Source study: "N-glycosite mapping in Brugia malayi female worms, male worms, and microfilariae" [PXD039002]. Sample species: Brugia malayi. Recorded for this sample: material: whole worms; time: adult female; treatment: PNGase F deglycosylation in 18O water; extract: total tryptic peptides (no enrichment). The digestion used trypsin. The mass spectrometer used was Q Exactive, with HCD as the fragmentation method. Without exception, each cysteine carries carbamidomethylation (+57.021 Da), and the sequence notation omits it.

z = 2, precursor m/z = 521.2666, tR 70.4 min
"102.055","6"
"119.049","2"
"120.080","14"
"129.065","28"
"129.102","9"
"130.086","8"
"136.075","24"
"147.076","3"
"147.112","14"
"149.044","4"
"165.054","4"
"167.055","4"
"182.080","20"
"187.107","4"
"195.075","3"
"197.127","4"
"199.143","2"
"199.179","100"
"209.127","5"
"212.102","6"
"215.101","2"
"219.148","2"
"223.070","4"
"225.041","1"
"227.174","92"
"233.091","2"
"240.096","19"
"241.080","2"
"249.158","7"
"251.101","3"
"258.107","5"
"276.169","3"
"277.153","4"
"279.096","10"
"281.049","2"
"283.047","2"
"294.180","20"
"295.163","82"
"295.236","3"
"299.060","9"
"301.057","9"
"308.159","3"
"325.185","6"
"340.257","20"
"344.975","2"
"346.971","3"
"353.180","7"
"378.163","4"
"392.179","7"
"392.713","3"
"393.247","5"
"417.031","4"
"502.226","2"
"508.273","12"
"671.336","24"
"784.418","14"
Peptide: EQIYDVFK
Confidence in the match: 0.99
Modifications: none
Molecular formula: C49H72N10O15
Calculated mass: 1040.5179 Da
Mass error: +0.8 ppm
Backbone bonds with an ion: 6 of 7
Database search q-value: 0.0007
Neutral mass: 1040.519 Da
Assignments:
"102.055","6" a1
"119.049","2" unassigned
"120.080","14" immonium F
"129.065","28" unassigned
"129.102","9" y1-18
"130.086","8" y1-17
"136.075","24" immonium Y
"147.076","3" unassigned
"147.112","14" y1
"149.044","4" unassigned
"165.054","4" unassigned
"167.055","4" unassigned
"182.080","20" unassigned
"187.107","4" unassigned
"195.075","3" unassigned
"197.127","4" unassigned
"199.143","2" unassigned
"199.179","100" unassigned
"209.127","5" unassigned
"212.102","6" unassigned
"215.101","2" unassigned
"219.148","2" unassigned
"223.070","4" unassigned
"225.041","1" unassigned
"227.174","92" unassigned
"233.091","2" unassigned
"240.096","19" b2-18
"241.080","2" b2-17
"249.158","7" unassigned
"251.101","3" unassigned
"258.107","5" b2
"276.169","3" y2-18
"277.153","4" y2-17
"279.096","10" unassigned
"281.049","2" unassigned
"283.047","2" unassigned
"294.180","20" y2
"295.163","82" unassigned
"295.236","3" unassigned
"299.060","9" unassigned
"301.057","9" unassigned
"308.159","3" unassigned
"325.185","6" unassigned
"340.257","20" unassigned
"344.975","2" unassigned
"346.971","3" unassigned
"353.180","7" b3-18
"378.163","4" int YDV
"392.179","7" int IYD
"392.713","3" y6(2+)
"393.247","5" y3
"417.031","4" unassigned
"502.226","2" unassigned
"508.273","12" y4
"671.336","24" y5
"784.418","14" y6